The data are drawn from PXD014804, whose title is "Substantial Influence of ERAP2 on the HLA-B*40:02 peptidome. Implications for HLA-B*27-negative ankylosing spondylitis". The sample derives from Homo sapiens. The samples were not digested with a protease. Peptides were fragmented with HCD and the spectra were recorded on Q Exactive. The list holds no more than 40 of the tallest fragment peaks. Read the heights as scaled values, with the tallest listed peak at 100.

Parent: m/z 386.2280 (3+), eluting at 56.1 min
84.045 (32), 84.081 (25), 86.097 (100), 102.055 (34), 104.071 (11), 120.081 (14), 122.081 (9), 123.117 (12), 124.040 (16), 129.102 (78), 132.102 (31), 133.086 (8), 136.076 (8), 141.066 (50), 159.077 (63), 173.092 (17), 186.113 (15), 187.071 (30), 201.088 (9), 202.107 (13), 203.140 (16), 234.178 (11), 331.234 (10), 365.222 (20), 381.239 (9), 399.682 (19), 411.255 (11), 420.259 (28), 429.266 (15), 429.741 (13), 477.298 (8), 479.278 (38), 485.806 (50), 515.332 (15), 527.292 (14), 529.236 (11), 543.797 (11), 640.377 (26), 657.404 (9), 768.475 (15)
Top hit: GELREQLKAL
How sure: firm, 99%
Modifications: none
Calculated monoisotopic mass: 1155.6612 Da
Mass error: +0.9 ppm
Matched intensity: 49%
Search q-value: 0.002
Species: Homo sapiens
Precursor neutral mass: 1155.662 Da
Peak labels: 132.102 y1, 203.140 y2, 331.234 y3, 429.266 y7++, 485.806 y8++, 187.071 b2, 420.259 y7-H2O++, 477.298 y8-NH3++, 159.077 a2, 527.292 LREQ internal, 84.045 imm. E-H2O, 84.081 imm. K-NH3, 86.097 imm. L/I, 102.055 imm. E